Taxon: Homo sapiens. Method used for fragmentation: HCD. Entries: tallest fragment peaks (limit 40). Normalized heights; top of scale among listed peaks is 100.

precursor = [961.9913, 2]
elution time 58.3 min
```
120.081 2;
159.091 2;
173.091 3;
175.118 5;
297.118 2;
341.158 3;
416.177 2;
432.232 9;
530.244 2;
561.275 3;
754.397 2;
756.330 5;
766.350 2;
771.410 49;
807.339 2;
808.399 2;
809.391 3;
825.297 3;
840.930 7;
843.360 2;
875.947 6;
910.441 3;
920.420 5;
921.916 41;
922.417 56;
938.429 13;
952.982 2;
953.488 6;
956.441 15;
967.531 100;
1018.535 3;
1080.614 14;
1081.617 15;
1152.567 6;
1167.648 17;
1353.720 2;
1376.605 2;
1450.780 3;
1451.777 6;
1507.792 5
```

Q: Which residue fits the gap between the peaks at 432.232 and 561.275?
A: A gap of 129.043 fits glutamate (E), residue mass 129.043.

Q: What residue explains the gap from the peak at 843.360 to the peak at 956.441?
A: The separation is 113.081, consistent with leucine or isoleucine (L/I) at residue mass 113.084.

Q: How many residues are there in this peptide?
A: Its length is 18 residues.

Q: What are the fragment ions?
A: Imm-W at 159.091, b2 at 173.091, y1 at 175.118, int GPW at 341.158, b5 at 416.177, y3 at 432.232, y4 at 561.275, y13^2 at 754.397, b8 at 756.330, y6 at 771.410, b9 at 843.360, y16^2 at 875.947, b10-18 at 938.429, p-18^2 at 952.982, b10 at 956.441, y8 at 967.531, y9 at 1080.614, y9 isotope at 1081.617, b12 at 1152.567, y10 at 1167.648, y11 at 1353.720, y12 at 1450.780, y13 at 1507.792

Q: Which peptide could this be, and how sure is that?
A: TAAGDGPWSLPVPLEAWR (0.99)

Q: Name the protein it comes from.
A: Tyrosine-protein kinase receptor UFO (AXL, P30530), residues 410 to 427.